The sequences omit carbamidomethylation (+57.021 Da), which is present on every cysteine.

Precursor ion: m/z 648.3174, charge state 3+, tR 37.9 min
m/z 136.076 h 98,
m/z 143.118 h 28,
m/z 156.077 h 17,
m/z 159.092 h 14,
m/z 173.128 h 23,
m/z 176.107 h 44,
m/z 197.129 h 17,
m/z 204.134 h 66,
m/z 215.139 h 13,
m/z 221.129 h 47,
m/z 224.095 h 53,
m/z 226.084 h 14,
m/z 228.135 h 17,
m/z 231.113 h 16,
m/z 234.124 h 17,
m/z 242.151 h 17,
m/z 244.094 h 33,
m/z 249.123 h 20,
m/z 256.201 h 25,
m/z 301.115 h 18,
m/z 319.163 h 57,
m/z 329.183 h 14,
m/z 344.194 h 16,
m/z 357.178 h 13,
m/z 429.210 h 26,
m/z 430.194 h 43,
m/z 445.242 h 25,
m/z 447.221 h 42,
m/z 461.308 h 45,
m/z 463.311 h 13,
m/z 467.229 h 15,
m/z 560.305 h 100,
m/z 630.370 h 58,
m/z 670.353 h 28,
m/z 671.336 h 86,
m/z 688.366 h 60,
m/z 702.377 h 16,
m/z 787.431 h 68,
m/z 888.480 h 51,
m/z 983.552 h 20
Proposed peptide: FTIENEGTYTVQIQDGK (prob. 0.99)
Monoisotopic mass: 1941.9320 Da; Bonds covered: 8 of 16; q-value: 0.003; Protein's organism: Mus musculus
Interpreted peaks: 136.076: Y immonium, 197.129: int TI-H2O, 204.134: y2, 215.139: int TI, 221.129: a2, 226.084: int EN-H2O, 228.135: int VQ, 231.113: b2-H2O, 242.151: int QI, 244.094: int EN, 249.123: b2, 301.115: int NEG, 319.163: y3, 329.183: int TVQ, 344.194: b3-H2O, 357.178: int IEN, 429.210: y4-H2O, 430.194: y4-NH3, 447.221: y4, 560.305: y5, 670.353: y6-H2O, 671.336: y6-NH3, 688.366: y6, 787.431: y7, 888.480: y8

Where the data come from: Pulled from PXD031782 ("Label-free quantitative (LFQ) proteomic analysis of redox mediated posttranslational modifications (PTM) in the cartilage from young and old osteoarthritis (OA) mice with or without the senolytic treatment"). The specimen is from Mus musculus. The sample: strain: C57BL/6; material: knee joint cartilage; health: osteoarthritis (anterior cruciate ligament transection). Protein digestion was performed with trypsin. MS/MS acquired on Q Exactive HF.